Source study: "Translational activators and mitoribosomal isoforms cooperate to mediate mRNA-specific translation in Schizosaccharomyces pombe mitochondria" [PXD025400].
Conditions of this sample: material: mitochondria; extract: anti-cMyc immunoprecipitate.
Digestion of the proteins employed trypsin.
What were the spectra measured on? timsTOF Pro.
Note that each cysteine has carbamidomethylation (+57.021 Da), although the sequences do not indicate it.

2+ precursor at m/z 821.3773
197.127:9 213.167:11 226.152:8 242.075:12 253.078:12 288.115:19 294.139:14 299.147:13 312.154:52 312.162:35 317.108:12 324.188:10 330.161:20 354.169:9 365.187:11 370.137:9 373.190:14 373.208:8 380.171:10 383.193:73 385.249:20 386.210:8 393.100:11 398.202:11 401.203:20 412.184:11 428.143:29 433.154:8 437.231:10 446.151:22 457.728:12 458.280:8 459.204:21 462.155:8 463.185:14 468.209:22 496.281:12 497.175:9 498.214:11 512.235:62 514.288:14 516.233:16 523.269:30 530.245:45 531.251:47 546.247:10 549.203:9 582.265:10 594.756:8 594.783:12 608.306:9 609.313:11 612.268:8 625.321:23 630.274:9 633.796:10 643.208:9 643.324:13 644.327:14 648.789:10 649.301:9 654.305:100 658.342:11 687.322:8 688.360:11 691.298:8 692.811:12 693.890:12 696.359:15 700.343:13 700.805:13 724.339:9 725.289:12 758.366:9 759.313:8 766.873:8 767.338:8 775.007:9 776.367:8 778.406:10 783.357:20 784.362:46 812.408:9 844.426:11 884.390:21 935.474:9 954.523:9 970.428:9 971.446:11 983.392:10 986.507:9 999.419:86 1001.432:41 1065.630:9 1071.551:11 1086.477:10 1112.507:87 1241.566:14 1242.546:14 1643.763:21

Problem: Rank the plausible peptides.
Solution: ELSAEIDTEMSNFR
Estimated confidence: 0.99

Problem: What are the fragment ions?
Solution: 312.154 [b3-H2O], 330.161 [b3], 373.208 [a4], 383.193 [b4-H2O], 401.203 [b4], 512.235 [b5-H2O], 523.269 [y4], 530.245 [b5], 612.268 [y10-H2O^2+], 625.321 [b6-H2O], 643.324 [b6], 654.305 [y5], 691.298 [y12-H2O^2+], 758.366 [b7], 783.357 [y6], 884.390 [y7], 970.428 [b9-H2O], 999.419 [y8], 1112.507 [y9], 1241.566 [y10]